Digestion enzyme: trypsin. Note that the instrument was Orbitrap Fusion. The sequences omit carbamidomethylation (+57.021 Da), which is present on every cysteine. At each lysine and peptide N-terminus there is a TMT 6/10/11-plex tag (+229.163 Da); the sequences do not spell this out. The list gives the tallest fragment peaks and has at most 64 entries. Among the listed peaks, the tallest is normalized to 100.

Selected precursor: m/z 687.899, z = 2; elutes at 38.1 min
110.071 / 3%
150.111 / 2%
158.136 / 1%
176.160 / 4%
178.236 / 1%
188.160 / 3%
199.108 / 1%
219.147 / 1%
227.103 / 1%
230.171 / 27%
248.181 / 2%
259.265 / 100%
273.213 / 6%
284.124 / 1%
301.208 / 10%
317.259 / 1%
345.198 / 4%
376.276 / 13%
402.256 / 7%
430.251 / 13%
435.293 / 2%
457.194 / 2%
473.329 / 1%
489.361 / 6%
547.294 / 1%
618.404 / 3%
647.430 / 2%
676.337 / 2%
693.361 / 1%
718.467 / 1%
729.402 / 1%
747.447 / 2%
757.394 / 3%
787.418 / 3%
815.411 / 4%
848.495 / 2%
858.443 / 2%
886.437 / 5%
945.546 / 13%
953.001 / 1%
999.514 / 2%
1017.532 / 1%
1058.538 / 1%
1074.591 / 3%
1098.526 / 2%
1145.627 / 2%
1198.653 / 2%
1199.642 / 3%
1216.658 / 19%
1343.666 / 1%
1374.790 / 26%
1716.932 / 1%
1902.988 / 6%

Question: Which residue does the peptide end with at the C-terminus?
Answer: The residue is lysine (K).

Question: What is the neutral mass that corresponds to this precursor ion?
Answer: With 1.00728 as the proton mass, (m/z − 1.00728) × 2 = 1373.783 Da.

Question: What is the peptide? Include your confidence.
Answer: AEPTEELK
Match confidence: near certain
Next best: none

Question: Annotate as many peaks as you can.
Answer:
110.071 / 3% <none>
150.111 / 2% <none>
158.136 / 1% <none>
176.160 / 4% <none>
178.236 / 1% <none>
188.160 / 3% <none>
199.108 / 1% <none>
219.147 / 1% <none>
227.103 / 1% <none>
230.171 / 27% <whole tag>
248.181 / 2% <none>
259.265 / 100% <none>
273.213 / 6% <a1>
284.124 / 1% <none>
301.208 / 10% <b1>
317.259 / 1% <none>
345.198 / 4% <none>
376.276 / 13% <y1>
402.256 / 7% <a2>
430.251 / 13% <b2>
435.293 / 2% <none>
457.194 / 2% <int. EPTE>
473.329 / 1% <none>
489.361 / 6% <y2>
547.294 / 1% <none>
618.404 / 3% <y3>
647.430 / 2% <none>
676.337 / 2% <none>
693.361 / 1% <none>
718.467 / 1% <none>
729.402 / 1% <a5>
747.447 / 2% <y4>
757.394 / 3% <b5>
787.418 / 3% <none>
815.411 / 4% <none>
848.495 / 2% <y5>
858.443 / 2% <a6>
886.437 / 5% <b6>
945.546 / 13% <y6>
953.001 / 1% <none>
999.514 / 2% <b7>
1017.532 / 1% <none>
1058.538 / 1% <none>
1074.591 / 3% <y7>
1098.526 / 2% <none>
1145.627 / 2% <none>
1198.653 / 2% <none>
1199.642 / 3% <none>
1216.658 / 19% <none>
1343.666 / 1% <none>
1374.790 / 26% <prec>
1716.932 / 1% <none>
1902.988 / 6% <none>
Probable second peptide in the scan: DTTERPEGVEAGTLK/3 at m/z 687.72, with 547.294 = b3 | 647.430 = y4 | 676.337 = b4 | 718.467 = y5 | 1058.538 = b7 | 1343.666 = b10 | 1716.932 = y14